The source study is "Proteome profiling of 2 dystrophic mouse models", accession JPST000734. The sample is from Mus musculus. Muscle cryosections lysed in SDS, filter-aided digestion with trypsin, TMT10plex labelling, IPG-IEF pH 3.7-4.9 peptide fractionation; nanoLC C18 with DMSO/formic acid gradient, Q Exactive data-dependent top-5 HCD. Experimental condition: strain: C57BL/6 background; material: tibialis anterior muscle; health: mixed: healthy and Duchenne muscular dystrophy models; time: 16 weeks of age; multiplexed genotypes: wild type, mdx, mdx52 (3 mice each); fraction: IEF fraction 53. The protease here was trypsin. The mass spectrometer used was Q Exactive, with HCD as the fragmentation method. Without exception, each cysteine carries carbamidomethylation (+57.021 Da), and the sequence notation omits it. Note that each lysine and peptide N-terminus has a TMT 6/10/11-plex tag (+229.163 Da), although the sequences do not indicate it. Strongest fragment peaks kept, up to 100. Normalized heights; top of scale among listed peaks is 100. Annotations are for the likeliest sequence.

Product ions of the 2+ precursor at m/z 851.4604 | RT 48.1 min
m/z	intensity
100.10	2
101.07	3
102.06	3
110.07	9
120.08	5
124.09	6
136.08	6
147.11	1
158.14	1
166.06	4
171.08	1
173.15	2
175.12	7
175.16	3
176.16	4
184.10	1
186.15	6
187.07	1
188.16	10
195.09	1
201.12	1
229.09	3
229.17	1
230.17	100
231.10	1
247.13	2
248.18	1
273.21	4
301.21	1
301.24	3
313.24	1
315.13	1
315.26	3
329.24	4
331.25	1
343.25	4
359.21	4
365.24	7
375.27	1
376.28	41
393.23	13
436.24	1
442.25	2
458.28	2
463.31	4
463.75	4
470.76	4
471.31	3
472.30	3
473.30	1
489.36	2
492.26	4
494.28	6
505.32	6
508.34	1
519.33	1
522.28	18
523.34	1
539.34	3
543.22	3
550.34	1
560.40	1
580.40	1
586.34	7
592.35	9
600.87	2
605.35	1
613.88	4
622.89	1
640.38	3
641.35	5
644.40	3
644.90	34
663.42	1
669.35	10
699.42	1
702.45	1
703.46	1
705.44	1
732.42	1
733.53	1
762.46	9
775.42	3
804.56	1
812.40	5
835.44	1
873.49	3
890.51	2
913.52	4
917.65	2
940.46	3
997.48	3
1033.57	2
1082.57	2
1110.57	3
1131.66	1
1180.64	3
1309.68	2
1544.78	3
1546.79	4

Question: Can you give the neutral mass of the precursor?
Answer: First m/z − 1.00728, then × 2: 1700.906 Da.

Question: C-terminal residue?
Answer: That is lysine (K).

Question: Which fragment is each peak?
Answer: y1 376.28 | y2 505.32 | y3 592.35 | y4 705.44 | y5 762.46 | y6 890.51 | y7 1033.57 | y8 1180.64 | y9 1309.68 | b1 393.23 | b2 522.28 | b3 669.35 | b4 812.40 | b5 940.46 | b6 997.48 | b7 1110.57 | y6-NH3 873.49 | a1 365.24 | a2 494.28 | a3 641.35 | a7 1082.57 | immonium Q 101.07 | immonium E 102.06 | immonium F 120.08 | immonium Y 136.08 | intact tag 230.17

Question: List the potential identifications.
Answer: YEFE(me)QGLSEK, high

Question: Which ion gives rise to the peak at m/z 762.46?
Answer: m/z 762.46 is labelled y5, which refers to the last 5 residues (GLSEK), charge 1+.

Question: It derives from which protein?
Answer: MICOS complex subunit Mic60 (Immt, Q8CAQ8), residues 506 to 515.

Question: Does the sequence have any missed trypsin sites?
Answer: Missed sites: 0.